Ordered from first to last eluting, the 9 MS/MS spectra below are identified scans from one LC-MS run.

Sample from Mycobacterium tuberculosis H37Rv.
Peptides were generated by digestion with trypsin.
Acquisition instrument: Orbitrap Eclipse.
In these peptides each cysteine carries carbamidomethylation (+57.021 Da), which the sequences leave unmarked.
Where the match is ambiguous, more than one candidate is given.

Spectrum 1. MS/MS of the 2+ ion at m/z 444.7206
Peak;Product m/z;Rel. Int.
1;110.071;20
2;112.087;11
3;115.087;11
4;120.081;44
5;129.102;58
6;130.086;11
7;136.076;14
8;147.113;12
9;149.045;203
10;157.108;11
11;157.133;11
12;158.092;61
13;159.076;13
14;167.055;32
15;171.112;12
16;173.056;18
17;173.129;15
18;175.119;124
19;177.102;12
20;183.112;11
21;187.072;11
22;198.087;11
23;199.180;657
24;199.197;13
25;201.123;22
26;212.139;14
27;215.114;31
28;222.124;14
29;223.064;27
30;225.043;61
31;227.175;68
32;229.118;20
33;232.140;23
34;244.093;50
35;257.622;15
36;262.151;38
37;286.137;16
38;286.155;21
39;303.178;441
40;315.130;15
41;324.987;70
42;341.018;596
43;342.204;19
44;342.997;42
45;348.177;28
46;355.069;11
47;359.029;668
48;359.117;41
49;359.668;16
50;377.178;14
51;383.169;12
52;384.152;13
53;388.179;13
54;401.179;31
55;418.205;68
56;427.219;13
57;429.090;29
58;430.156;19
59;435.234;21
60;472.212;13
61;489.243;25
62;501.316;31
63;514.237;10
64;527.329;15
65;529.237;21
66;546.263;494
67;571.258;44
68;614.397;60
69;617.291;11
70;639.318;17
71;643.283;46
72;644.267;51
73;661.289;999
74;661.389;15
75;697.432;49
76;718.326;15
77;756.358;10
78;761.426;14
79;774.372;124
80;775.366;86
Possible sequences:
- LGFGHDSR [90%]
Assignments:
* 110.071 = immonium H
* 112.087 = immonium R-NH3
* 120.081 = immonium F
* 157.108 = y1-H2O
* 158.092 = y1-NH3
* 171.112 = b2
* 175.119 = y1
* 257.622 = y4(2+)
* 262.151 = y2
* 359.668 = y6(2+)
* 377.178 = y3
* 388.179 = y7(2+)
* 514.237 = y4
* 571.258 = y5
* 718.326 = y6
Probable second peptide in the scan: LIDGADAGR (2+), giving b2 227.175, y2 232.140, y3 303.178, b3 342.204, y4 418.205, y5 489.243, y6 546.263, y7 661.289, y8 774.372

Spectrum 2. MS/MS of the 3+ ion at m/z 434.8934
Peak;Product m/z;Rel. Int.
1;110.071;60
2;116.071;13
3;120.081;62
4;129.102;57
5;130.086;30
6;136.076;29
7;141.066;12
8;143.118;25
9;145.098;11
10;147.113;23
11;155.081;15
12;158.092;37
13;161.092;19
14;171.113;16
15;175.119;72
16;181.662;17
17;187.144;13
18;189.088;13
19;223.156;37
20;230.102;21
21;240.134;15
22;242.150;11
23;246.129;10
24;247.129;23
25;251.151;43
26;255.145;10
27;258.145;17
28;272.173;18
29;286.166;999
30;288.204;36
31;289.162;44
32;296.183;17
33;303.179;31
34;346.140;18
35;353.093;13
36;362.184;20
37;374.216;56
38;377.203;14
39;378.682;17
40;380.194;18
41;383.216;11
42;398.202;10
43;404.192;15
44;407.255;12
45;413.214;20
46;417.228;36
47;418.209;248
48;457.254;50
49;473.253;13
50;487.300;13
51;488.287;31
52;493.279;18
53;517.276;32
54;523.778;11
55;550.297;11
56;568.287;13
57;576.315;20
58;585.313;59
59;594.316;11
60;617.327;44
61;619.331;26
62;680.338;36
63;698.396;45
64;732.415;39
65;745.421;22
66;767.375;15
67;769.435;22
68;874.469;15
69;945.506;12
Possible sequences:
- NAATAEKEAELR [90%]
Assignments:
* 158.092 = a2
* 175.119 = y1
* 288.204 = y2
* 473.253 = y8(2+)
* 488.287 = y4
* 523.778 = y9(2+)
* 550.297 = y10-H2O(2+)
* 617.327 = y5
* 745.421 = y6
* 874.469 = y7
* 945.506 = y8
Probable second peptide in the scan: HLELTEK (2+), giving y1 147.113, b2 251.151, y3 377.203, b3 380.194, b4 493.279, y5 619.331, y6 732.415

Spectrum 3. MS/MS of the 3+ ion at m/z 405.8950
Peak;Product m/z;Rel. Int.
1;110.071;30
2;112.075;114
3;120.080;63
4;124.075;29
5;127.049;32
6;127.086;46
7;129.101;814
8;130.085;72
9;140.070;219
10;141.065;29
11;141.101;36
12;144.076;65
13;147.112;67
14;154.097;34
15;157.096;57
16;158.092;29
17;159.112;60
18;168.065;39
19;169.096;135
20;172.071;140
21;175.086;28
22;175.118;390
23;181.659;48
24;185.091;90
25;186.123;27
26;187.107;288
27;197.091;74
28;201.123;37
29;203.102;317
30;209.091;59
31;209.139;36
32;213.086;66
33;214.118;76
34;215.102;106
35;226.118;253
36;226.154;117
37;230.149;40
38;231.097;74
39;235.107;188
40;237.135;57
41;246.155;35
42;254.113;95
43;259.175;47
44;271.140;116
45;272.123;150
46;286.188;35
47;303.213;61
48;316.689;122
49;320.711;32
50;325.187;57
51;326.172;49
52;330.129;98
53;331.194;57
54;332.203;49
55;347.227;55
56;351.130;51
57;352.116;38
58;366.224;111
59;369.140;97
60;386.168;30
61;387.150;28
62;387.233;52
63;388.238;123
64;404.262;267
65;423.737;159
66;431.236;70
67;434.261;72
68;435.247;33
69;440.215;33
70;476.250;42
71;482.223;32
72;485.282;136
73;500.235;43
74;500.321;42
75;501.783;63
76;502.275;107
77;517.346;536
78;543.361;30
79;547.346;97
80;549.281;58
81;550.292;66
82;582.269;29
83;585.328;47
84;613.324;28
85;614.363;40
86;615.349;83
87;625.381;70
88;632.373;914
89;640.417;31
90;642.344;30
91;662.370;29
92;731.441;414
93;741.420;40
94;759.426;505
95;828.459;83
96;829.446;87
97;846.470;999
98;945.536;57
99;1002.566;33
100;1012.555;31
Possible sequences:
- VNGVDVDLTKR [99%]
Assignments:
* 129.101 = internal-GV-CO
* 144.076 = internal-NG-CO
* 157.096 = internal-GV
* 158.092 = y1-NH3
* 172.071 = internal-NG
* 175.118 = y1
* 186.123 = a2
* 187.107 = internal-VD-CO
* 197.091 = b2-NH3
* 214.118 = b2
* 215.102 = internal-VD
* 230.149 = internal-TK
* 254.113 = b3-NH3
* 259.175 = y4(2+)
* 271.140 = b3
* 272.123 = internal-GVD
* 286.188 = y2-NH3
* 303.213 = y2
* 316.689 = y5(2+)
* 330.129 = internal-DVD
* 366.224 = y6(2+)
* 386.168 = internal-NGVD
* 387.233 = y3-NH3
* 404.262 = y3
* 423.737 = y7(2+)
* 500.321 = y4-NH3
* 501.783 = y9(2+)
* 517.346 = y4
* 550.292 = y10-NH3(2+)
* 614.363 = y5-H2O
* 615.349 = y5-NH3
* 632.373 = y5
* 731.441 = y6
* 828.459 = y7-H2O
* 829.446 = y7-NH3
* 846.470 = y7
* 945.536 = y8
* 1002.566 = y9
Probable second peptide in the scan: TEPKPDLSSLK (3+), giving y1 147.112, b2 231.097, y3 347.227, y4 434.261, y5 547.346, y6 662.370, y7 759.426

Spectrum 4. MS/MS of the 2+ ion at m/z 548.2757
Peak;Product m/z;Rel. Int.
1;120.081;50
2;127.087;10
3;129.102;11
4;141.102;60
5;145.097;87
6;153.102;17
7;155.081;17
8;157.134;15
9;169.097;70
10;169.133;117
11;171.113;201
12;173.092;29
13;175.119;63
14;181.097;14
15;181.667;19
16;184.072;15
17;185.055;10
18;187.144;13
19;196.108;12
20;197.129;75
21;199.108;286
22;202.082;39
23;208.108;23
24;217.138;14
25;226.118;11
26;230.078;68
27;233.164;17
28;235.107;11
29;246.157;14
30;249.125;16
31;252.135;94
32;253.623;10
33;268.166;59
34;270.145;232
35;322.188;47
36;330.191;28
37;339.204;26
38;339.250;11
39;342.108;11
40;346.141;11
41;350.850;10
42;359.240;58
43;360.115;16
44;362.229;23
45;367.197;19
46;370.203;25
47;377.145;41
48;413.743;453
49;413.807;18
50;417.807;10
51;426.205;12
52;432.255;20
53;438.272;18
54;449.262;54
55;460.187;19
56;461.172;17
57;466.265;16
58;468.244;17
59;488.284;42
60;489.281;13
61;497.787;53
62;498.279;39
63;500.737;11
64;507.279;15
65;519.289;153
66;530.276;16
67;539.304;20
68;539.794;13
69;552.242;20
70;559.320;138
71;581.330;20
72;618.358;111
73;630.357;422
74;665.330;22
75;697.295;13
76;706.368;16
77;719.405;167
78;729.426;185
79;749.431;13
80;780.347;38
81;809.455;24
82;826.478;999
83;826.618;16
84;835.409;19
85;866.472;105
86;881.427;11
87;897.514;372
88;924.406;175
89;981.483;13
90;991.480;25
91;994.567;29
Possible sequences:
- NDFTVSAVSR [90%]
Assignments:
* 120.081 = immonium F
* 175.119 = y1
* 202.082 = a2
* 230.078 = b2
* 360.115 = b3-NH3
* 377.145 = b3
* 432.255 = y4
* 460.187 = b4-H2O
* 461.172 = b4-NH3
* 519.289 = y5
* 618.358 = y6
* 719.405 = y7
* 866.472 = y8
Probable second peptide in the scan: TPAPVAAEIAR (2+), giving b2 199.108, y2 246.157, b3 270.145, y3 359.240, b4 367.197, b5 466.265, y4 488.284, y5 559.320, y6 630.357, y7 729.426, y8 826.478, y9 897.514, y10 994.567

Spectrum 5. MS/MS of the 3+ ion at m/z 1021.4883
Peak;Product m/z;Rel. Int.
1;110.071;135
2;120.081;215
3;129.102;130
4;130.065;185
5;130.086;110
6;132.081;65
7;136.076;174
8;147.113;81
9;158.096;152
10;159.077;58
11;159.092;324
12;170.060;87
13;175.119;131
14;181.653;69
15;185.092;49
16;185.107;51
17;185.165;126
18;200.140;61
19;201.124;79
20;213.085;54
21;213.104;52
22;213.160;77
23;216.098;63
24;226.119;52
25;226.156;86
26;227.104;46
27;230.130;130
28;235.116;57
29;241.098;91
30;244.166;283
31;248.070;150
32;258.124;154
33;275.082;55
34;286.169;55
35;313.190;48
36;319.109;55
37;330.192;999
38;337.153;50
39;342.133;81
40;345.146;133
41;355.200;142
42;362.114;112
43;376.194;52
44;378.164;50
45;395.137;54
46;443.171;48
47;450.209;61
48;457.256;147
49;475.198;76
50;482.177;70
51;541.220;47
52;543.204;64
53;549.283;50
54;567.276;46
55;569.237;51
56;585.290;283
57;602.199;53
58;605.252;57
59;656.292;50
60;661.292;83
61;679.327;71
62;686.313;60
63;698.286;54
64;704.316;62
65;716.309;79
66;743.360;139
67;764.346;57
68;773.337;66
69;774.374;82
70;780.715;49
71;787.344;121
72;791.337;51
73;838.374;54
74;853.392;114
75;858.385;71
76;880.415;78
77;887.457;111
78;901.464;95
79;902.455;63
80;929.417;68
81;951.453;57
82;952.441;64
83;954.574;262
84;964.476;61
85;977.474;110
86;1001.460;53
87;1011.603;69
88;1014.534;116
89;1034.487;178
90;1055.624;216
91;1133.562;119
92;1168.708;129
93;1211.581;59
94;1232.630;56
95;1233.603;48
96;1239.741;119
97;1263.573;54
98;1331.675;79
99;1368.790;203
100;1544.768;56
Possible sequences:
- WASCNIFSTQDHAAAAVVVGPHGTPDEPK [90%]
Assignments:
* 110.071 = immonium H
* 120.081 = immonium F
* 129.102 = y1-H2O
* 130.086 = y1-NH3
* 147.113 = y1
* 159.092 = immonium W
* 226.156 = y2-H2O
* 230.130 = a2
* 244.166 = y2
* 258.124 = b2
* 313.190 = internal-AAAV
* 319.109 = internal-ASC
* 355.200 = y3-H2O
* 362.114 = internal-SCN
* 475.198 = internal-SCNI
* 567.276 = y11(2+)
* 585.290 = y5
* 602.199 = b5-NH3
* 743.360 = y7
* 880.415 = y8
* 977.474 = y9
* 1034.487 = y10
* 1133.562 = y11
* 1232.630 = y12

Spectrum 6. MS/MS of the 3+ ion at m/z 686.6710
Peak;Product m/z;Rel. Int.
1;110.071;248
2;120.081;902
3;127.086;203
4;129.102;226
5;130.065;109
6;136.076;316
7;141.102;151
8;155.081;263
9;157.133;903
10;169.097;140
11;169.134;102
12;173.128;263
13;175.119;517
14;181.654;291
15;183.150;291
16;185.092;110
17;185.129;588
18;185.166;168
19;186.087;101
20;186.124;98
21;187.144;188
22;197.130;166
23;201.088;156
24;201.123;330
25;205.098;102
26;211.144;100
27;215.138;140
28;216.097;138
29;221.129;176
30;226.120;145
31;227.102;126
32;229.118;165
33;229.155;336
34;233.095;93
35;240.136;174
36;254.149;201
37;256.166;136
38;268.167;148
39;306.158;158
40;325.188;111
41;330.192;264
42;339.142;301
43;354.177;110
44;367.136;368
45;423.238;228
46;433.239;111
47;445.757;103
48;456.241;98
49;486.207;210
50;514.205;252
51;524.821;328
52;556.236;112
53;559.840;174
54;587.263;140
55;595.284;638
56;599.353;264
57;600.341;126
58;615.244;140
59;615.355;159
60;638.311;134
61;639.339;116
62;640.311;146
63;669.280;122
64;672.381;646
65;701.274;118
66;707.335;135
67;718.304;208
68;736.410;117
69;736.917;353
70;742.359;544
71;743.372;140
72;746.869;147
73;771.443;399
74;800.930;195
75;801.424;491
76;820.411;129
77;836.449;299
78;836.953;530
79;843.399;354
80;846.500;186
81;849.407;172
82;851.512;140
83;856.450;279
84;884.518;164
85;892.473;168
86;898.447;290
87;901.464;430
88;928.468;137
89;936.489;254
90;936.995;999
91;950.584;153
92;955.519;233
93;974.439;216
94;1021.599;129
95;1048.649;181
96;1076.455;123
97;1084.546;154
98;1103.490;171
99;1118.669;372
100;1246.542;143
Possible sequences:
- ALLSQSAANVEMTFGDGHPI [99%]
Assignments:
* 110.071 = immonium H
* 120.081 = immonium F
* 157.133 = a2
* 185.129 = b2
* 211.144 = y2-H2O
* 229.155 = y2
* 367.136 = internal-GDGH
* 423.238 = y4
* 595.284 = y6
* 600.341 = b6
* 742.359 = y7
* 843.399 = y8
* 856.450 = b9
* 955.519 = b10
* 974.439 = y9
* 1084.546 = b11
* 1103.490 = y10
Probable second peptide in the scan: EGVNEFDDGIVIVGGGLAAAR (3+), giving y1 175.119, y7 615.355, y8 672.381, y9 771.443, b10 1076.455

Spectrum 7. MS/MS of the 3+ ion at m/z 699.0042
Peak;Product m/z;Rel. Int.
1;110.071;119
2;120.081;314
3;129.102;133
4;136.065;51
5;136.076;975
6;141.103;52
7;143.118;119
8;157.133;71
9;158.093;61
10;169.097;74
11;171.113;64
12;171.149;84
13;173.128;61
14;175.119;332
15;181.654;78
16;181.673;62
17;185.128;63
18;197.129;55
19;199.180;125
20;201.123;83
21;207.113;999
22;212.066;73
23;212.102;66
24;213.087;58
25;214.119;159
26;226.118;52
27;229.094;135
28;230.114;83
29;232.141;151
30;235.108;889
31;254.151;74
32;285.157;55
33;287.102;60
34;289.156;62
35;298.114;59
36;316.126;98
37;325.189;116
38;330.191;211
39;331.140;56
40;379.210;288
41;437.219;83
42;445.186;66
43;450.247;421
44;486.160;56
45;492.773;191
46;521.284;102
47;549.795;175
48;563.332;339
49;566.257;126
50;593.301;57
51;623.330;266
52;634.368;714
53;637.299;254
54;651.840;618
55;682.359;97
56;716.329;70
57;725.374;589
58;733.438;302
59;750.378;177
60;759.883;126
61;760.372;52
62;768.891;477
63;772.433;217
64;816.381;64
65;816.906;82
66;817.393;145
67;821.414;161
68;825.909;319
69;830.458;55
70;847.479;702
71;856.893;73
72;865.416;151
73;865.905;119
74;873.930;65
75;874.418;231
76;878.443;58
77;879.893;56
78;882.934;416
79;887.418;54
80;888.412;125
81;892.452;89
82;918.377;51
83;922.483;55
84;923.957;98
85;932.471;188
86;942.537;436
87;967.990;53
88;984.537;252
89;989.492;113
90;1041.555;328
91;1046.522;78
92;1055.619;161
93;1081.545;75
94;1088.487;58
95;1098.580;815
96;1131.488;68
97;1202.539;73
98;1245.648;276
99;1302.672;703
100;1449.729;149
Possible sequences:
- EGFEATVVTDGPAALAEFDR [90%]
Assignments:
* 120.081 = immonium F
* 158.093 = y1-NH3
* 175.119 = y1
* 316.126 = b3-H2O
* 437.219 = y3
* 566.257 = y4
* 637.299 = y5
* 716.329 = b7-H2O
* 750.378 = y6
* 816.906 = y16(2+)
* 821.414 = y7
* 892.452 = y8
* 989.492 = y9
* 1046.522 = y10
* 1088.487 = b11-H2O

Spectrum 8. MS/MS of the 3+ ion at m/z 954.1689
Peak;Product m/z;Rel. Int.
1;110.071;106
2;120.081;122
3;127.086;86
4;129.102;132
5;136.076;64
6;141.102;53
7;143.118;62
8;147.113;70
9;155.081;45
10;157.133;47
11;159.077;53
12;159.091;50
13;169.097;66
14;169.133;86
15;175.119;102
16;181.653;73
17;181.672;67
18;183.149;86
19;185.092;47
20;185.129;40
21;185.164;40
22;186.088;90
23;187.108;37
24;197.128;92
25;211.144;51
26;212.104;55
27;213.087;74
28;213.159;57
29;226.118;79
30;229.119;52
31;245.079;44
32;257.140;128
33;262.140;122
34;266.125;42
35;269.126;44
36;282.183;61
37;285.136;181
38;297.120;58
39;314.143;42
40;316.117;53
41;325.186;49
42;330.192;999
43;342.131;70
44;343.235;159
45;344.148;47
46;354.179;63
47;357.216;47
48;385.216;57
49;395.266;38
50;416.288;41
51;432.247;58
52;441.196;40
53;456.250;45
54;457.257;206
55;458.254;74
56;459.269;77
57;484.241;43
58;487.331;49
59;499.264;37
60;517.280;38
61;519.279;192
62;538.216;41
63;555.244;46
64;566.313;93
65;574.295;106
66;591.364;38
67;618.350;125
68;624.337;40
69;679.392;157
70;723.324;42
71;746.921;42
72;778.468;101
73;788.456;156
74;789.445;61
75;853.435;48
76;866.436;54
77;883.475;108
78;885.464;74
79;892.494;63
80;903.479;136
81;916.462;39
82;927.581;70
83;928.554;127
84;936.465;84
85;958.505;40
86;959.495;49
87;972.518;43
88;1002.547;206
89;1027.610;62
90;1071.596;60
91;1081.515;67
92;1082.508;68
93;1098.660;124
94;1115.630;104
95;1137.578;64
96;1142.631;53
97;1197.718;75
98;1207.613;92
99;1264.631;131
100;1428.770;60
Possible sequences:
- HFPIALVNEDAGPAGQQIVDGLVSGLDK [99%]
Assignments:
* 110.071 = immonium H
* 120.081 = immonium F
* 129.102 = y1-H2O
* 147.113 = y1
* 226.118 = internal-AGP
* 257.140 = a2
* 262.140 = y2
* 282.183 = internal-PIA
* 285.136 = b2
* 316.117 = internal-EDA
* 354.179 = internal-PAGQ
* 357.216 = y3-H2O
* 395.266 = internal-PIAL
* 432.247 = y4
* 519.279 = y5
* 566.313 = b5
* 618.350 = y6
* 679.392 = b6
* 778.468 = b7
* 788.456 = y8
* 885.464 = y9-H2O
* 892.494 = b8
* 903.479 = y9
* 1002.547 = y10
* 1115.630 = y11
* 1207.613 = b11
* 1264.631 = b12
* 1428.770 = y14

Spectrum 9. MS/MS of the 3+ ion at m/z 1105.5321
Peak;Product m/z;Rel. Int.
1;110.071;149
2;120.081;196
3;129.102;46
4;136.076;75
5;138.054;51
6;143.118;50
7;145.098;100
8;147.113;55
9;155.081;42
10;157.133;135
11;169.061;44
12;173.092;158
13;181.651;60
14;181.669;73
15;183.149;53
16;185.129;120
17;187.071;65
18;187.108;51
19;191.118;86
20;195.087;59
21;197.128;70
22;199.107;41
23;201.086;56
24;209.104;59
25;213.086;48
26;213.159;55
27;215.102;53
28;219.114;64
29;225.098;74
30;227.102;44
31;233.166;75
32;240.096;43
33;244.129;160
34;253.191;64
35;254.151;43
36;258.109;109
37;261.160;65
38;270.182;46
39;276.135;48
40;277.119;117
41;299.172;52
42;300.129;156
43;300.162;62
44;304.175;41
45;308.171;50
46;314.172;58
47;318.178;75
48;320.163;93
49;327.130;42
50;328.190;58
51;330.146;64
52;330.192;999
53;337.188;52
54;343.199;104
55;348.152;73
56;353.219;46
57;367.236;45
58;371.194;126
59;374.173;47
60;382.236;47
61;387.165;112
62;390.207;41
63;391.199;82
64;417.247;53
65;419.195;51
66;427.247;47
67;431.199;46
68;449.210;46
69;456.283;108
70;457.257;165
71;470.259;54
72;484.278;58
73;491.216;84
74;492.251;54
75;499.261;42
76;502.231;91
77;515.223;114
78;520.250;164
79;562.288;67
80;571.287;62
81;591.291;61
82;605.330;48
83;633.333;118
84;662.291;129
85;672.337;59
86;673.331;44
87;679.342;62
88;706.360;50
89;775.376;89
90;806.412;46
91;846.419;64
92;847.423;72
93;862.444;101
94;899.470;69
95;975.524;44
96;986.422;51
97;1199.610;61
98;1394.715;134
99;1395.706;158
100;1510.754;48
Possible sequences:
- LAEGLVQAAALMEGHEADSQTAFQALFGASHGS [90%]
Assignments:
* 110.071 = immonium H
* 120.081 = immonium F
* 157.133 = a2
* 185.129 = b2
* 300.129 = y3
* 314.172 = b3
* 343.199 = a4
* 371.194 = b4
* 387.165 = y4
* 456.283 = a5
* 484.278 = b5
* 515.223 = y6
* 662.291 = y7
* 775.376 = y8
* 846.419 = y9